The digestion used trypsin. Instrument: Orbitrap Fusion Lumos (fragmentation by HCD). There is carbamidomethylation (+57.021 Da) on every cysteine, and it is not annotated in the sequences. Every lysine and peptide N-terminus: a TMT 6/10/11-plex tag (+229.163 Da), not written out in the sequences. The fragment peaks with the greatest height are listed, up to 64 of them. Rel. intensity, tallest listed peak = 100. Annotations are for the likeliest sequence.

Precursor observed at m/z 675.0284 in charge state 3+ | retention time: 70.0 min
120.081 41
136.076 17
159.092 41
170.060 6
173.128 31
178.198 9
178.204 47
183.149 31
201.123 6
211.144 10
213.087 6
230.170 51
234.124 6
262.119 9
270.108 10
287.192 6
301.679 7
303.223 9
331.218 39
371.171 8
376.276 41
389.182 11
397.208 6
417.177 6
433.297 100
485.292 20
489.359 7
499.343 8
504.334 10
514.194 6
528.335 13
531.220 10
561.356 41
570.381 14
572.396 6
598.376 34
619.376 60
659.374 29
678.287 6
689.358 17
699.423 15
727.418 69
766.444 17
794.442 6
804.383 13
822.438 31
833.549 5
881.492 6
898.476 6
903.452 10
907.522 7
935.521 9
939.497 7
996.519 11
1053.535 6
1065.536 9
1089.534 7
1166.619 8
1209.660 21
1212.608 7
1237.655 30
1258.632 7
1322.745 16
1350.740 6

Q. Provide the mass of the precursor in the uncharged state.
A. Using (m/z − 1.00728) × 3, the mass is 2022.063 Da.

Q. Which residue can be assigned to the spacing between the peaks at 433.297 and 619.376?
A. The interval measures 186.079 and matches tryptophan (W), residue mass 186.079.

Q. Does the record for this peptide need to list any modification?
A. Yes. Modification entry: deamidation on N7.

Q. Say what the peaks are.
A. 376.276 y1+; 433.297 y2+; 619.376 y3+; 766.444 y4+; 331.218 b1+; 485.292 b3+; 598.376 b4+; 727.418 b5+; 939.497 b7+; 996.519 b8+; 301.679 y3-NH3++; 303.223 a1+; 570.381 a4+; 699.423 a5+; 213.087 internal-PN[Deamidated]; 234.124 internal-FN-CO; 262.119 internal-FN; 270.108 internal-PN[Deamidated]G; 397.208 internal-PGLE; 417.177 internal-PN[Deamidated]GF; 531.220 internal-PN[Deamidated]GFN; 678.287 internal-PN[Deamidated]GFNF; 120.081 imm(F); 159.092 imm(W); 230.170 whole tag

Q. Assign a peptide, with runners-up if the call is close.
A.
1) TPGLEPN[Deamidated]GFNFWGK, probability 0.98

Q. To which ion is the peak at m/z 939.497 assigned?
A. Ion b7+ is the peak at m/z 939.497: the first 7 residues (TPGLEPN), charge 1+.

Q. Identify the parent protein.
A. Tryptophan 2,3-dioxygenase (Tdo2, P48776), residues 212 to 225.

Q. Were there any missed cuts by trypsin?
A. The peptide contains none.